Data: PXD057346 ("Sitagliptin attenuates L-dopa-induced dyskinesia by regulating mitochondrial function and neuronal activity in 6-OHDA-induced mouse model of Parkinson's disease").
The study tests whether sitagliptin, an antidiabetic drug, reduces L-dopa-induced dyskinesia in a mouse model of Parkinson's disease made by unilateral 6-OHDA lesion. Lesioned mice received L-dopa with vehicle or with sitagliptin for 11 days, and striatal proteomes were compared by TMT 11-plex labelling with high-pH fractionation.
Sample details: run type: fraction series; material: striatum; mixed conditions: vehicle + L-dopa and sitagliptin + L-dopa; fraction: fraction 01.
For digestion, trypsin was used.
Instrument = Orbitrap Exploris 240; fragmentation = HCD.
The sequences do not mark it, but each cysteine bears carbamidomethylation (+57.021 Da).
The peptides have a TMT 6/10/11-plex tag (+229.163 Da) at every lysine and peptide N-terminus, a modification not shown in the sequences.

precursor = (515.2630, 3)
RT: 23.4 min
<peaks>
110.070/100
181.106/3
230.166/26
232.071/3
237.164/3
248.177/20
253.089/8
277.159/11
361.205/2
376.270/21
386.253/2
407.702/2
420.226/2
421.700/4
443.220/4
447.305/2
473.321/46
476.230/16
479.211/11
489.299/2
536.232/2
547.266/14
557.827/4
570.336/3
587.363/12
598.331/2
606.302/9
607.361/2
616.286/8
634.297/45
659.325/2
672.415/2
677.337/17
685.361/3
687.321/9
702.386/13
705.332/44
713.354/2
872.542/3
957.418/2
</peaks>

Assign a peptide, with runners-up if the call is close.
MDASAHDNPK
Certainty: confident
Also possible: none found

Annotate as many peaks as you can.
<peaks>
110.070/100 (imm H)
181.106/3 (?)
230.166/26 (intact tag)
232.071/3 (?)
237.164/3 (y2^2)
248.177/20 (?)
253.089/8 (internal HD)
277.159/11 (?)
361.205/2 (b1)
376.270/21 (y1)
386.253/2 (?)
407.702/2 (?)
420.226/2 (y5^2)
421.700/4 (b6^2)
443.220/4 (?)
447.305/2 (?)
473.321/46 (y2)
476.230/16 (b2)
479.211/11 (b7^2)
489.299/2 (?)
536.232/2 (b8^2)
547.266/14 (b3)
557.827/4 (?)
570.336/3 (y3-17)
587.363/12 (y3)
598.331/2 (?)
606.302/9 (a4)
607.361/2 (?)
616.286/8 (b4-18)
634.297/45 (b4)
659.325/2 (?)
672.415/2 (?)
677.337/17 (a5)
685.361/3 (y4-17)
687.321/9 (b5-18)
702.386/13 (y4)
705.332/44 (b5)
713.354/2 (?)
872.542/3 (?)
957.418/2 (b7)
</peaks>